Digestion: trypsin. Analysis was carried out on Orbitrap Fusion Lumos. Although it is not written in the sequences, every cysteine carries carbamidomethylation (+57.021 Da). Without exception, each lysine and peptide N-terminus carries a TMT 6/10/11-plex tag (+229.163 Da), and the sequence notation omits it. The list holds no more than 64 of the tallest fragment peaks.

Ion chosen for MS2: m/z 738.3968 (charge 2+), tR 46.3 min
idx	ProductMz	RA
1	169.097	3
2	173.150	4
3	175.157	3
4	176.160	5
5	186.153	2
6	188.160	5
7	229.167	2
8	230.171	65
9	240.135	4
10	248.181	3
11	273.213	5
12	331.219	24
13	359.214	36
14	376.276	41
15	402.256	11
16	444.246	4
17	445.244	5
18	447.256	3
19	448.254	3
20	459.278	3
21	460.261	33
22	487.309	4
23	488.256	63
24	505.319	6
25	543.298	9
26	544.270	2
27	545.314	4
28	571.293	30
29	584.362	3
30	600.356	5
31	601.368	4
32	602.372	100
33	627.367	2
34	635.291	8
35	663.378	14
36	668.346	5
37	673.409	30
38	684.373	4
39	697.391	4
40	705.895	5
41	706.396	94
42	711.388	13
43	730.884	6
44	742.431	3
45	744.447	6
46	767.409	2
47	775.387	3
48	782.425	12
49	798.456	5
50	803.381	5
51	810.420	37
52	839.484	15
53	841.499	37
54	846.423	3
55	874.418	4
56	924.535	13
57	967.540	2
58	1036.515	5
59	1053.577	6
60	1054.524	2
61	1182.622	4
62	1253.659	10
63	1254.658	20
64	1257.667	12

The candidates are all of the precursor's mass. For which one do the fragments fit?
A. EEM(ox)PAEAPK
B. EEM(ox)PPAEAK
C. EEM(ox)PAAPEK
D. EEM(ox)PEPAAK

Answer: C
b and y ion matches: 8 for A, 6 for B, 11 for C and 6 for D.

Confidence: 0.99
Identified fragments: {"y3": 602.37, "prec-CH4SO(2+)": 706.40, "cleaved tag": 230.17, "b2": 488.26, "y1": 376.28, "y6": 841.50, "b6-CH4SO": 810.42, "b1": 359.21, "a2": 460.26, "y4": 673.41, "b3-CH4SO": 571.29, "a1": 331.22, "y7-CH4SO": 924.54, "b3": 635.29, "y8-CH4SO": 1053.58, "y5": 744.45, "y2": 505.32, "b4-CH4SO": 668.35, "b5": 803.38, "b8-CH4SO": 1036.52, "b6": 874.42, "internal PAA": 240.14, "y2-H2O": 487.31, "internal PA": 169.10, "a6": 846.42, "a5": 775.39, "y3-H2O": 584.36}